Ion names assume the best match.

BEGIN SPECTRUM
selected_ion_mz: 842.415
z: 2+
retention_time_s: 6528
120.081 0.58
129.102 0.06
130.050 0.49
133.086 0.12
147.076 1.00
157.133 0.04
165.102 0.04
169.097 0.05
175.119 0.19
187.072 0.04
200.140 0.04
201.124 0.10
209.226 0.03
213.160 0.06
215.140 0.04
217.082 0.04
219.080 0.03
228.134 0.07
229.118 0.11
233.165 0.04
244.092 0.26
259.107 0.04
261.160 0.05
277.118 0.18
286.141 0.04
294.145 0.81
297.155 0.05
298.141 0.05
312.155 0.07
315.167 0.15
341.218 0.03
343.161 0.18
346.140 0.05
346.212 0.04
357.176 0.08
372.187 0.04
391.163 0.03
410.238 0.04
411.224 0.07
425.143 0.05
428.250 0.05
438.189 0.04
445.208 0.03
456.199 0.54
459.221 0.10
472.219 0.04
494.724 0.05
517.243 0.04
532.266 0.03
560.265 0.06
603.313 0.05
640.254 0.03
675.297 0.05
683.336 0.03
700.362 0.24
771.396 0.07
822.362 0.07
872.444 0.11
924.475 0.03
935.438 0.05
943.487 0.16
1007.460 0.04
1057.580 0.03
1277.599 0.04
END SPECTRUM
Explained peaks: y1 = 147.08 | y2 = 294.15 | b3 = 244.09 | b4 = 343.16 | b6 = 603.31 | b13 = 1277.60 | y1-NH3 = 130.05 | y2-NH3 = 277.12 | a4 = 315.17 | GE internal = 187.07 | NL-CO internal = 200.14 | EV-CO internal = 201.12 | VL internal = 213.16 | DT internal = 217.08 | NL internal = 228.13 | EV internal = 229.12 | LF-CO internal = 233.17 | LF internal = 261.16 | GEV internal = 286.14 | NLI internal = 341.22 | GSNL internal = 372.19 | SNLI internal = 428.25 | imm. F = 120.08
Best match: GGEVLFDTSGSNLIFQ
Match confidence: favoured, 80%
Measured neutral mass: 1682.815 Da

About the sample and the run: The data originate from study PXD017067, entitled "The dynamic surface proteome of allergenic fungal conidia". Sample conditions: strain: CEA10; material: resting conidia. Protein cleavage by trypsin. Run on Q Exactive.